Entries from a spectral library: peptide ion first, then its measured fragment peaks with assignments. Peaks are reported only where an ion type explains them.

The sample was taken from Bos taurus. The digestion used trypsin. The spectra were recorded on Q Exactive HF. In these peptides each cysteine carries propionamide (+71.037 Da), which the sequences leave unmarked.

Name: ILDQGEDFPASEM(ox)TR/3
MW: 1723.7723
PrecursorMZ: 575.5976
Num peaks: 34
120.081 100 Imm-F
141.102 14 int(PA-CO)
169.097 14 int(PA)
175.119 10 y1+
189.087 3 int(SE-CO)
199.181 21 a2+
217.081 4 int(SE)
227.175 13 b2+
244.093 12 int(DQ)
256.129 3 int(PAS)
302.100 4 int(GED)
315.128 4 int(QGE)
342.203 4 b3+
357.177 4 int(LDQ)
372.187 11 y7-CH4SO++
395.181 12 y7-H2O++
404.187 62 y7++
423.202 9 y3+
430.157 12 int(DQGE)
470.258 6 b4+
527.279 3 b5+
532.209 4 int(PASEM(ox))
552.245 7 y4+
639.276 53 y5+
646.314 23 y6-CH4SO+
710.315 47 y6+
743.367 39 y7-CH4SO+
771.350 24 b7+
789.352 7 y7-H2O+
807.366 52 y7+
890.432 3 y8-CH4SO+
900.414 6 b8-H2O+
918.416 12 b8+
1255.528 3 y11+
Estimated probability: 0.99